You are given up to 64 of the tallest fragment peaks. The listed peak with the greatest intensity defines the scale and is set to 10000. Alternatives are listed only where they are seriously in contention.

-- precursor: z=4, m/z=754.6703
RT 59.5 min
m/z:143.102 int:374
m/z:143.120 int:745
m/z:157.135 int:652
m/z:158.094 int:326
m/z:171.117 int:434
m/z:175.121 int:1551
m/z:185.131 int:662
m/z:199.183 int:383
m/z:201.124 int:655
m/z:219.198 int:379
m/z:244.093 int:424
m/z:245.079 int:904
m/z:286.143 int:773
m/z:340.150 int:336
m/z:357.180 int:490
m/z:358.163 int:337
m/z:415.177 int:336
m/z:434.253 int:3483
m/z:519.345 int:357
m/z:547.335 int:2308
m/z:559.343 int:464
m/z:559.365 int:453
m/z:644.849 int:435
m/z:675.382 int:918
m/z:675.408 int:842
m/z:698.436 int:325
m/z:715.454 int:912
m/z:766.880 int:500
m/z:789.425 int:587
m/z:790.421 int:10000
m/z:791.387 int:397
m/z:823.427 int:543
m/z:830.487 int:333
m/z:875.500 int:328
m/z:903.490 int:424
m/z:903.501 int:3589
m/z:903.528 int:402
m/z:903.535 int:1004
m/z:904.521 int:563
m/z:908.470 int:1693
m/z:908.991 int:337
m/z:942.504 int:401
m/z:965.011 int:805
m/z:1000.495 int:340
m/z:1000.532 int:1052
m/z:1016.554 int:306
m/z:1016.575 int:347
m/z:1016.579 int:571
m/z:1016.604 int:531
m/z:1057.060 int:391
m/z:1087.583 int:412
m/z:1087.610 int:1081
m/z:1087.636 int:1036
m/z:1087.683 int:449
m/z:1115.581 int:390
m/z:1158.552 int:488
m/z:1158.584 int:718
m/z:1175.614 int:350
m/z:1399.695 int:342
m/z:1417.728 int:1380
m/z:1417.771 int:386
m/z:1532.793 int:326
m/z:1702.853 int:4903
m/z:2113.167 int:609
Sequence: (itraq8)-ELQDIIAILGLDELSEEDRLTVAR
Posterior probability: 99%
Mods: an iTRAQ 8-plex tag on the N-terminus; Formula: C124[13C]7H223N34[15N]O45; Calculated monoisotopic mass: 3014.6442 Da; Matched intensity: 73%; Backbone bonds with an ion: 18 of 23; Measured neutral mass: 3014.652 Da; Order taken from the database: S15-E17, L20-A23
Peak assignments: [(158.09, "y1-NH3"), (175.12, "y1"), (201.12, "internal LS"), (244.09, "internal QD"), (245.08, "internal DE"), (340.15, "internal LDE-H2O"), (358.16, "internal LDE"), (434.25, "b1"), (519.35, "a2"), (547.34, "b2"), (559.37, "y5"), (644.85, "y11^2"), (675.41, "b3"), (698.44, "y6-NH3"), (715.45, "y6"), (766.88, "y13^2"), (790.42, "b4"), (823.43, "y14^2"), (830.49, "y7"), (903.50, "b5"), (908.47, "y16^2"), (942.50, "y8-NH3"), (965.01, "y17^2"), (1000.53, "y18^2"), (1016.60, "b6"), (1057.06, "y19^2"), (1087.64, "b7"), (1158.58, "y10-NH3"), (1175.61, "y10"), (1399.70, "y12-H2O"), (1417.73, "y12"), (1702.85, "y15"), (2113.17, "y19")]

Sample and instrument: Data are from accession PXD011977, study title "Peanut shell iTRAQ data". Species sampled: Arachis hypogaea. Sample conditions: run type: fraction series; material: shell; extract: high-pH reversed-phase peptide fraction; itraq channels: mixed treatment conditions. Cleavage enzyme: trypsin. The experiment used TripleTOF 5600 as its mass spectrometer.